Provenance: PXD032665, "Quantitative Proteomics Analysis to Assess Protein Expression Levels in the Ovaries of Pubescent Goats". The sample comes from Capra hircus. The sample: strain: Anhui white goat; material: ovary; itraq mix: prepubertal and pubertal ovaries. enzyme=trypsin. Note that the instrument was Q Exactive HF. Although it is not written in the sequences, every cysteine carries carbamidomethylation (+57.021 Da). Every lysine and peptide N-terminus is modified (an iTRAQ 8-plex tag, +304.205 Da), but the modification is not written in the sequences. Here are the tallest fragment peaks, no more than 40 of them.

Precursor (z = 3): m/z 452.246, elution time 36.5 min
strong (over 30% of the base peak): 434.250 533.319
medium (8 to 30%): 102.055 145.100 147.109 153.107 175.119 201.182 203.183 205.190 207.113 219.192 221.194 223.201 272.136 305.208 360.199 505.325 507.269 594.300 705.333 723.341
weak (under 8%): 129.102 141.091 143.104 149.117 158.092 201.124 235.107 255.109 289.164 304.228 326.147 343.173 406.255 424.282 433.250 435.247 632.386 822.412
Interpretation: EVVESFANR
Confidence in the match: very high
Modified residues: only the fixed ones
Explained intensity: 63%
Cleavages seen: 8 of 8
Identified fragments: immonium E = 102.055, y(1)-NH3 = 158.092, y(1) = 175.119, int. SF-CO = 207.113, int. SF = 235.107, y(2)-NH3 = 272.136, y(2) = 289.164, y(3)-NH3 = 343.173, y(3) = 360.199, a(1) = 406.255, b(1) = 434.250, a(2) = 505.325, y(4) = 507.269, b(2) = 533.319, y(5) = 594.300, b(3) = 632.386, y(6)-H2O = 705.333, y(6) = 723.341, y(7) = 822.412